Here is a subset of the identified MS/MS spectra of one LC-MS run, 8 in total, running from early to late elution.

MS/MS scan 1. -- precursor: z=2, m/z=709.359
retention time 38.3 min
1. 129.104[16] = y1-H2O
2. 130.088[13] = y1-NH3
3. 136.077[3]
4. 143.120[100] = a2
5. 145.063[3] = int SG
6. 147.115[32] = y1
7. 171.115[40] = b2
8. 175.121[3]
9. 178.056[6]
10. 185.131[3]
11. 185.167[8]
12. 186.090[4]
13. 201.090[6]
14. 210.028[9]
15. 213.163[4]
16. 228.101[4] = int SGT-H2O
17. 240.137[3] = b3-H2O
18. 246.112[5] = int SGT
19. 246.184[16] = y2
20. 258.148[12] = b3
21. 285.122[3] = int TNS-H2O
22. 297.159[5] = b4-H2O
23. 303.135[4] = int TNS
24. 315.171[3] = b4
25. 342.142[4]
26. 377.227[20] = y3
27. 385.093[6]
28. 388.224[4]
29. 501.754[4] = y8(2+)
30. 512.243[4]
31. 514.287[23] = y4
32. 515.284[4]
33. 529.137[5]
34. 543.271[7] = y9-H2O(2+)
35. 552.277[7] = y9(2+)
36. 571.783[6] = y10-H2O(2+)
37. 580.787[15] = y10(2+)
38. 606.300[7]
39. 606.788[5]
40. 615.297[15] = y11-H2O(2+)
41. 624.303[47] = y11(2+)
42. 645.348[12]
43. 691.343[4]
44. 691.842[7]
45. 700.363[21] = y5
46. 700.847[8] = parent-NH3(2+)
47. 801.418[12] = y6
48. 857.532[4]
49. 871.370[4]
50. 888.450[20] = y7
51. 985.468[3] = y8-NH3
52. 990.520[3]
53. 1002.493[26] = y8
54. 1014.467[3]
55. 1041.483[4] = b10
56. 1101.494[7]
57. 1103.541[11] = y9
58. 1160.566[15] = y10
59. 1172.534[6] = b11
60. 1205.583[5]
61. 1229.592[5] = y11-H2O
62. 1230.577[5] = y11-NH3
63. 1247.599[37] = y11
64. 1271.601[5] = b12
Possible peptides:
#1 GISGTNSTWHMVK - very strong, 99%
Theoretical neutral mass: 1416.6820 Da

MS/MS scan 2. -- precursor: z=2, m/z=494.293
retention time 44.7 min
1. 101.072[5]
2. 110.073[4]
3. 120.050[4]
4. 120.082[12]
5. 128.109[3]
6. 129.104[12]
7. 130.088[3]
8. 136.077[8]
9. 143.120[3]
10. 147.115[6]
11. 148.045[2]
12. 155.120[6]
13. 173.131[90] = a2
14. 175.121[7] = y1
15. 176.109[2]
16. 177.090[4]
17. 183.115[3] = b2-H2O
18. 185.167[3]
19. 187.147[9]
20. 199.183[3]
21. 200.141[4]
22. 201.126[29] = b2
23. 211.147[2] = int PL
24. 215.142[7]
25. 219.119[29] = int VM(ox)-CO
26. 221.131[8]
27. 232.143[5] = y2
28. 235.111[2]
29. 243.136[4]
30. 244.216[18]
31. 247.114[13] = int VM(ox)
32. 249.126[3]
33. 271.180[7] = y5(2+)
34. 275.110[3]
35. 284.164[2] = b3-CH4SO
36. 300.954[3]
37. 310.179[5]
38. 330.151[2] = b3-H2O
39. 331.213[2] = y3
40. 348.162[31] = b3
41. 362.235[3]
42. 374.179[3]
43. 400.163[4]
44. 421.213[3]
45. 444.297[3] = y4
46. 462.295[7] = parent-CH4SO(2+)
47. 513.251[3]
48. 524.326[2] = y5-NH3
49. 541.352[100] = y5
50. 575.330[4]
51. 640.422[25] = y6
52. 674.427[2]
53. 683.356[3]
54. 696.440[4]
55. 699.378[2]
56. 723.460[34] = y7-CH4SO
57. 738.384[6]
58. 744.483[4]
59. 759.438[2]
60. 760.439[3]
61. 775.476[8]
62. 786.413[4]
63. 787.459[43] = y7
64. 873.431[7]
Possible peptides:
#1 TVM(ox)VPLVGR - very strong, 99%
Theoretical neutral mass: 986.5583 Da

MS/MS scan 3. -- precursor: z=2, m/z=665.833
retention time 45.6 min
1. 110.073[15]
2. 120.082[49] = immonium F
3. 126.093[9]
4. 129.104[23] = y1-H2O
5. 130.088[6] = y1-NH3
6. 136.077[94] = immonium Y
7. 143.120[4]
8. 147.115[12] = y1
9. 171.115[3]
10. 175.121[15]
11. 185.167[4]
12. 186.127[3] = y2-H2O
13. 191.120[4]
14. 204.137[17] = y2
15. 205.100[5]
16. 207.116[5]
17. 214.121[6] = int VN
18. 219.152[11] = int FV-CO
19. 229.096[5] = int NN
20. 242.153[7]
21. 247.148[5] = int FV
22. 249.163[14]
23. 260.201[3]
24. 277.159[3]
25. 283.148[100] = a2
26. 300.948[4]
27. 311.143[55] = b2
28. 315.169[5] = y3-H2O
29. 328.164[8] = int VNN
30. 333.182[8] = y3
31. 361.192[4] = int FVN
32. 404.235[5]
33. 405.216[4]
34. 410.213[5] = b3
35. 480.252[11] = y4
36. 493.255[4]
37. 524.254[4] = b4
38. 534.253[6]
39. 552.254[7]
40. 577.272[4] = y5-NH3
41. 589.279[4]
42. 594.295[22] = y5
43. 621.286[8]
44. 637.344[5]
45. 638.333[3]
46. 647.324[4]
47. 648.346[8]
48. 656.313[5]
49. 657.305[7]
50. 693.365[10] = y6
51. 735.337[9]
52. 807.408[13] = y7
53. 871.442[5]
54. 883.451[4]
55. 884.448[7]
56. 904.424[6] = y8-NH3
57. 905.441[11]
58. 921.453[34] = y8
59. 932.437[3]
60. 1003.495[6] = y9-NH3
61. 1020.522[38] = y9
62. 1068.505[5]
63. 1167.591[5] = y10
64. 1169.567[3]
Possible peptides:
#1 YFVNNVNFEGK - very strong, 99%
Theoretical neutral mass: 1329.6354 Da

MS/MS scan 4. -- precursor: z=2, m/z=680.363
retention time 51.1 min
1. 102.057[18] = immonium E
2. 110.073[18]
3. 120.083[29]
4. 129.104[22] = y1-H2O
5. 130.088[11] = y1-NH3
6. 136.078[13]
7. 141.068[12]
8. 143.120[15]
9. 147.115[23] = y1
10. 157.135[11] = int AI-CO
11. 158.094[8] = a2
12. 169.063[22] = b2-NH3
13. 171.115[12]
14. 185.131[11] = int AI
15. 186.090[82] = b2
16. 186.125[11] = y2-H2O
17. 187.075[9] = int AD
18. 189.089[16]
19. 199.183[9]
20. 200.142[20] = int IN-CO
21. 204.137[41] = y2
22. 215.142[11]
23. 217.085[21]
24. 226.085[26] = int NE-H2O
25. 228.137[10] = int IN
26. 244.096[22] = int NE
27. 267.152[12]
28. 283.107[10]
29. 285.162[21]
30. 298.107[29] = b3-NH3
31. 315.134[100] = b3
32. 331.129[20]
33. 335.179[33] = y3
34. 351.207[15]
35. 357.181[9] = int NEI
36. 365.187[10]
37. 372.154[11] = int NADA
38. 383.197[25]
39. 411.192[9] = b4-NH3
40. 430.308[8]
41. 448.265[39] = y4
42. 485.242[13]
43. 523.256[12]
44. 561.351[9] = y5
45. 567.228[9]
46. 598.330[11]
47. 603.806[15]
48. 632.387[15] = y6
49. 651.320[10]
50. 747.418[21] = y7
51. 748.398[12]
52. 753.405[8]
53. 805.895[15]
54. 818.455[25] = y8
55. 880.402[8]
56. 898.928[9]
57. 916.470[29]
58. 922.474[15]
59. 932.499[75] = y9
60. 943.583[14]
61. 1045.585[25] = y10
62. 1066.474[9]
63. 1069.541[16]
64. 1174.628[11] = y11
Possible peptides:
#1 ANEINADAILMGK - very strong, 99%
Theoretical neutral mass: 1358.6864 Da

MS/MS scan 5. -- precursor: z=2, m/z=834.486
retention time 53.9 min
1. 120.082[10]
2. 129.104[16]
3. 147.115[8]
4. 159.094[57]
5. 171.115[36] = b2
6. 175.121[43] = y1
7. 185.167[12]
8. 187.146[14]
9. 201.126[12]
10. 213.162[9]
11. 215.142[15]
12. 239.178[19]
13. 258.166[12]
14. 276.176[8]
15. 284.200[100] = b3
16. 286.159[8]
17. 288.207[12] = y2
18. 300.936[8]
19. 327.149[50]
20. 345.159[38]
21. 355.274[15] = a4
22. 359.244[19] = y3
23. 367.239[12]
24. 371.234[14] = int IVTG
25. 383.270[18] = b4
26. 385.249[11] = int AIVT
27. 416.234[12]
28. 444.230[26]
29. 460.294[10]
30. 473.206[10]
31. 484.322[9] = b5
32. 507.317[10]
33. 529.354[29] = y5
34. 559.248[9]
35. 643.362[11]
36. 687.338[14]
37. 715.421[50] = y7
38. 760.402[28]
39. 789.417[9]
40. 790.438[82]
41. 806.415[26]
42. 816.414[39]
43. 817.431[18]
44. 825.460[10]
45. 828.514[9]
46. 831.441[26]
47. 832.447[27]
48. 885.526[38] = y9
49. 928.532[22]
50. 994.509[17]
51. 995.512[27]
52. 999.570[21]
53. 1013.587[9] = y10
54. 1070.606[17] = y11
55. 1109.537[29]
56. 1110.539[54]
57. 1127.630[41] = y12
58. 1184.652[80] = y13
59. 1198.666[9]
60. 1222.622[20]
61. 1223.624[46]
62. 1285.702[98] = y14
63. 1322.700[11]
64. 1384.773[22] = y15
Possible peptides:
#1 VAIVTGGGQGIGEGIALR - very strong, 99%
Theoretical neutral mass: 1666.9366 Da
Apparently also in the isolation window: GTWVIDYAGQDLTAR, 2+, precursor 833.42. Ions: b3 345.159, b4 444.230, y4 460.294, y7 760.402, y8 831.441, y9 994.509, y10 1109.537, y11 1222.622

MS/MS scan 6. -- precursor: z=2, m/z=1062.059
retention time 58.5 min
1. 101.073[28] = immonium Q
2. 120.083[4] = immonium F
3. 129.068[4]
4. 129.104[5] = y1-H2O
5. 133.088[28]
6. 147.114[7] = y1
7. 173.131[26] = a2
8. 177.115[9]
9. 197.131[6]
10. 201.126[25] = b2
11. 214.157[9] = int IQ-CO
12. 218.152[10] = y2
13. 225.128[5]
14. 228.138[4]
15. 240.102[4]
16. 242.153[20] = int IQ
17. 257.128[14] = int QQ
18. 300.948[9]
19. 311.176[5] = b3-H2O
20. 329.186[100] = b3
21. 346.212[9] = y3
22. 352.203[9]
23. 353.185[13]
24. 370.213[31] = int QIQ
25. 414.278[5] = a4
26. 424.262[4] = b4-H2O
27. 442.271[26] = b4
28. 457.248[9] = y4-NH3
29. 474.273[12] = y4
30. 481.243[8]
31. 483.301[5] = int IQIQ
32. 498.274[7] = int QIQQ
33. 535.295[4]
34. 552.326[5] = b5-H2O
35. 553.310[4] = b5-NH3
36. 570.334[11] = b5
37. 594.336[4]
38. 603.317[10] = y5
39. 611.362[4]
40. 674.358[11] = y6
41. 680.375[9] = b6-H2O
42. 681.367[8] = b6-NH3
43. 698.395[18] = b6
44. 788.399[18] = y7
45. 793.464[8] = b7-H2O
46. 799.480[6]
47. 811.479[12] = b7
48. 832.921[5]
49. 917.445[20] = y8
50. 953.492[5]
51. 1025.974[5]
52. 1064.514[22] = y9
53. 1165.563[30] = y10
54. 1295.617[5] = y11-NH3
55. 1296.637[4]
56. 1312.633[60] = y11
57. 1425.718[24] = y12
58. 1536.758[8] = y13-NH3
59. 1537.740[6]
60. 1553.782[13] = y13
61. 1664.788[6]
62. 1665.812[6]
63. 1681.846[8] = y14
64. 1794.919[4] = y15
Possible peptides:
#1 SIQIQQIFTFENAEQQAK - very strong, 99%
Theoretical neutral mass: 2122.0695 Da

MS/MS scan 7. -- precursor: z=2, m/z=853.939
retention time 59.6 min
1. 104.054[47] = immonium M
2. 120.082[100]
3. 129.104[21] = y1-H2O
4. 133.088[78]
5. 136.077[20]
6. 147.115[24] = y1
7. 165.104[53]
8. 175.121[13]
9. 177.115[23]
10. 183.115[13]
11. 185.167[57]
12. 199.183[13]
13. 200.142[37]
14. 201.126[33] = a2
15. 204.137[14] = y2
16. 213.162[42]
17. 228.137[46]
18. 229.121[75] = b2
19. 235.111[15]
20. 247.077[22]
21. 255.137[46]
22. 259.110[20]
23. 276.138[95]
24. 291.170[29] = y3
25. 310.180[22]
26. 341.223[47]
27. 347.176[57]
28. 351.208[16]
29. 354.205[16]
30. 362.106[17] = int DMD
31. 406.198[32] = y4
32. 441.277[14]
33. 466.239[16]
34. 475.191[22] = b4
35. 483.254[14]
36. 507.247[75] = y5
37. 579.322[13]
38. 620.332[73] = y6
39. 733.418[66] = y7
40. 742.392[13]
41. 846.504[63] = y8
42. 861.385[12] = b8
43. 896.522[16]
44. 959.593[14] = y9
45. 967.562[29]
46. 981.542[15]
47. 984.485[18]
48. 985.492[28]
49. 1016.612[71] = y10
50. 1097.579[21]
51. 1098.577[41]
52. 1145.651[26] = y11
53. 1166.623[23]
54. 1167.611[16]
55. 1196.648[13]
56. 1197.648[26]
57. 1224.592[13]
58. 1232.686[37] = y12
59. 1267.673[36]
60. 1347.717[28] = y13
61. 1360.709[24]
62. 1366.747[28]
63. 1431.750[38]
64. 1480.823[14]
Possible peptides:
#1 LDMDSEGLLLLTDSGK - very strong, 99%
Theoretical neutral mass: 1705.8444 Da

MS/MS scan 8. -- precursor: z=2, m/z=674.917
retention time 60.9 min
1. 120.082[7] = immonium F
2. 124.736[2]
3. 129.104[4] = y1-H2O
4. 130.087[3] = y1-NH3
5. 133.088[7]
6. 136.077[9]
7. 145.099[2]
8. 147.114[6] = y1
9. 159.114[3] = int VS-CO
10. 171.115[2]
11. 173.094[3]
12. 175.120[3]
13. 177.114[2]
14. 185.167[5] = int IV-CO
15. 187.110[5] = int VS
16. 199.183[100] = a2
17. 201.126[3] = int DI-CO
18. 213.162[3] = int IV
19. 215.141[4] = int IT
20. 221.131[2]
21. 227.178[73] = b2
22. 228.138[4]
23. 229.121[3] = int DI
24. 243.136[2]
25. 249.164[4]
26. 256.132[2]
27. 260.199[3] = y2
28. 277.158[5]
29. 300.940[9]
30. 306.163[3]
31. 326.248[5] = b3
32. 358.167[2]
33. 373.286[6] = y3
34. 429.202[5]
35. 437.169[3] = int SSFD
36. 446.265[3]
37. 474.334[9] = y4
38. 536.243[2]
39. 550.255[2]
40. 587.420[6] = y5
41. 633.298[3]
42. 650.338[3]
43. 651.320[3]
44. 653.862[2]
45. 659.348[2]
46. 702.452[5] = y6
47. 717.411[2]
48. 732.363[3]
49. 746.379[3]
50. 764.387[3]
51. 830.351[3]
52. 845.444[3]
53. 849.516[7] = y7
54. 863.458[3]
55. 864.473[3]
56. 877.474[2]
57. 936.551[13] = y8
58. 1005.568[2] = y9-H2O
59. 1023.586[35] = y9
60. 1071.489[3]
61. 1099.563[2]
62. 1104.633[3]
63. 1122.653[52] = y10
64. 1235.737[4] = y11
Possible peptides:
#1 IIVSSFDITLLK - very strong, 99%
Theoretical neutral mass: 1347.8014 Da | Source protein: Glycerophosphoryl diester phosphodiesterase (KIJ07_06415, A0ABS7V4Z2) | Protein's organism: Leuconostoc gelidum

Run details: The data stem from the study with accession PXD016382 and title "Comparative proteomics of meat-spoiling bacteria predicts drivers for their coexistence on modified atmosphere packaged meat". Cells lysed in 8 M urea by bead beating, reduced (DTT), alkylated (chloroacetamide), trypsin digested, desalted; nanoLC C18 50 min gradient on Q Exactive HF-X, DDA, HCD, positive mode, label-free quantification. Sample details: material: bacterial cells; medium: meat simulation medium; time: exponential growth phase. Protease for the digest: trypsin. Instrument: Q Exactive HF-X (fragmentation by HCD).